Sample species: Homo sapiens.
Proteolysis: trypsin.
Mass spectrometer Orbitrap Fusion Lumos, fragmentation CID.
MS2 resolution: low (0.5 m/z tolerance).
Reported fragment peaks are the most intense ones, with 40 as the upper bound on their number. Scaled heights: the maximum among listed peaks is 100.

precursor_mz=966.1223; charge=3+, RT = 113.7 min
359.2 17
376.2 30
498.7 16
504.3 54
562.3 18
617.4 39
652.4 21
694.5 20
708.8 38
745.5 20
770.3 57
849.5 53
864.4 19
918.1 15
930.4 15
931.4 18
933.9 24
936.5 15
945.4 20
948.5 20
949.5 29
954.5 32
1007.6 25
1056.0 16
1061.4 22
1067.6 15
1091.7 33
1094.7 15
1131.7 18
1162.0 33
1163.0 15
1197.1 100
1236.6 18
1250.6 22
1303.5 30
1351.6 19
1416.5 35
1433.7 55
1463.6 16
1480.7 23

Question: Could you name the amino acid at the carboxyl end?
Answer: Lysine [K].

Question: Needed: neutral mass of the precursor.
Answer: The expression (m/z − 1.00728) × 3 evaluates to 2895.345 Da.

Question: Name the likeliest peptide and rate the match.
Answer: [+229.1629]-EPNAEC[+57.0215]MNQIEDNDDFQLQK[+229.1629] (confidence 99%)

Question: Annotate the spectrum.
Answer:
* 359.2 = b1
* 376.2 = y1
* 504.3 = y2
* 562.3 = y7++
* 617.4 = y3
* 652.4 = b9++
* 708.8 = b10++
* 745.5 = y4
* 770.3 = b5
* 930.4 = b6
* 936.5 = b14-H2O++
* 945.4 = b14++
* 1007.6 = y6
* 1061.4 = b7
* 1067.6 = b16-H2O++
* 1131.7 = b17-H2O++
* 1197.1 = b18++
* 1236.6 = y8
* 1303.5 = b9
* 1351.6 = y9
* 1463.6 = y10-NH3
* 1480.7 = y10

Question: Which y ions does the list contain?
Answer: y1, y2, y3, y4, y6, y7, y8, y9 and y10.

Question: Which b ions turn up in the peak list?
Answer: b1, b5, b6, b7, b9, b10, b14 and b18.

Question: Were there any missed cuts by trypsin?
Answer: Zero missed sites.

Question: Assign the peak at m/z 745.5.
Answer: The ion y4 accounts for m/z 745.5: the last 4 residues (QLQK), charge 1+.